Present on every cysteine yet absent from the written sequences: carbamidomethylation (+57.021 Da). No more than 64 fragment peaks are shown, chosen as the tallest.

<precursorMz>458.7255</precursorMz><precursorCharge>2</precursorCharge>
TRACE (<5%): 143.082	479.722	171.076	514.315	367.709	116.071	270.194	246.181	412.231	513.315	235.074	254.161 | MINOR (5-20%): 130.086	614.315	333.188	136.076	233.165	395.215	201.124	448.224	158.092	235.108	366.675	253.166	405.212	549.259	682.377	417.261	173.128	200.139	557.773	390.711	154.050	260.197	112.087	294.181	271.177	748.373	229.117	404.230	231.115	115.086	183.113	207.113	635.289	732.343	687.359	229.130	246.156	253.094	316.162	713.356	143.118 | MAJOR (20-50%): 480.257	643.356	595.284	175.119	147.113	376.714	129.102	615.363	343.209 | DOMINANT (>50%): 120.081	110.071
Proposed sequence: SM(+15.99)SFTSIK
Chance of being right: 90%
Modifications: oxidation on M2
Formula: C39H65N9O14S
Calculated mass: 915.4372 Da
Precursor error: -0.8 ppm
Stretches of unproven order: S1-M2, S3-S6
Ions assigned: immonium F at 120.081, y1 at 147.113, y1-H2O at 129.102, y1-NH3 at 130.086, y6 at 682.377, y2 at 260.197, b2-CH4SO at 171.076, b2 at 235.074

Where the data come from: Proteolytic enzyme: trypsin. Instrument: Orbitrap Exploris 480 (fragmentation by HCD).